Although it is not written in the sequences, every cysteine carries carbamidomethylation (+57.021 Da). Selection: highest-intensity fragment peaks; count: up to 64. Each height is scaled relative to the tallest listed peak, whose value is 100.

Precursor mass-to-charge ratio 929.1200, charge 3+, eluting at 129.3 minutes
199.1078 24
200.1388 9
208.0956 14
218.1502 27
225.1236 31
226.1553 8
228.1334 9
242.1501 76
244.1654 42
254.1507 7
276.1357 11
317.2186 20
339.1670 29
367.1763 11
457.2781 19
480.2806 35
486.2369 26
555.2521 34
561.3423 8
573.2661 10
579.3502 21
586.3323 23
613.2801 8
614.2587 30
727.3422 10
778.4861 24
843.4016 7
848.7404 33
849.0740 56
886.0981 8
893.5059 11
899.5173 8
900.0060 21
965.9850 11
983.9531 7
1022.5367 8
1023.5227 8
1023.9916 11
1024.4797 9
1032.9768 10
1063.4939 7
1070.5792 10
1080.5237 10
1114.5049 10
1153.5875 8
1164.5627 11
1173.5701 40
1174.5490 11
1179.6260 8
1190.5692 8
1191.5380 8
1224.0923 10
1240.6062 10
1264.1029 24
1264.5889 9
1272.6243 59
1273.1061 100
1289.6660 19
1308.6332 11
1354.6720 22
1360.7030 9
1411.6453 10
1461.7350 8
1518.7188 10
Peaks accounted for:
218.1502,y2 +AK
317.2186,y3 +V
480.2806,y4 +Y
579.3502,y5 +V
778.4861,y7 +AK
893.5059,y8 +D
1022.5367,y9 +E
1153.5875,y10 +M
1240.6062,y11 +S
1354.6720,y12 +N
965.9850,y17²⁺
1080.5237,y19²⁺ +ND
1173.5701,y20²⁺ +W
1224.0923,y21²⁺ +T
1272.6243,y22²⁺ +P
848.7404,y22³⁺
242.1501,b2 +LQ
200.1388,y2-H2O
1164.5627,y20-H2O²⁺
1264.1029,y22-NH3²⁺
225.1236,b2-NH3
614.2587,int PTWND
727.3422,int PTWNDL
849.0740,y22³⁺ isotope
ID: LQPTWNDLGDKYNSMEDAKVYVAK
Estimated probability: 99%
Alternatives: none
PTMs: none
Calculated monoisotopic mass: 2784.3429 Da
Cleavages seen: 15 of 23
Protein: Thioredoxin domain-containing protein 5 (TXNDC5, Q8NBS9)
Species: Homo sapiens
Order not shown by the fragments: L1-Q2, N6-D7, L8-Y12, A18-K19, A23-K24

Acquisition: Material from Homo sapiens was analysed. The peptides come from proteins digested with trypsin. MS/MS fragmentation: HCD.